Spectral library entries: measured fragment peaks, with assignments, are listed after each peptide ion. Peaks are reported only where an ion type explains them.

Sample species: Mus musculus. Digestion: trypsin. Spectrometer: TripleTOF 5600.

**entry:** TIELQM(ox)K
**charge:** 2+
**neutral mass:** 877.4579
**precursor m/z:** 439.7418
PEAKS
pic 101.072 / 2419 [imm(Q)]
pic 102.052 / 1290 [imm(E)]
pic 129.104 / 2590 [y1-H2O]
pic 130.087 / 965 [y1-NH3]
pic 147.113 / 856 [y1]
pic 187.146 / 9999 [a2]
pic 197.133 / 858 [b2-H2O]
pic 215.133 / 964 [b2]
pic 230.152 / 1178 [y2-CH4SO]
pic 268.142 / 644 [y4++]
pic 276.142 / 749 [y2-H2O]
pic 294.151 / 858 [y2]
pic 344.186 / 1285 [b3]
pic 371.196 / 928 [int(ELQ)]
pic 404.194 / 1313 [y3-H2O]
pic 405.187 / 1499 [y3-NH3]
pic 535.294 / 1316 [y4]
pic 600.332 / 1712 [y5-CH4SO]
pic 646.334 / 2250 [y5-H2O]
pic 664.331 / 3747 [y5]
pic 878.464 / 3425 [prec]
Estimated confidence: 0.99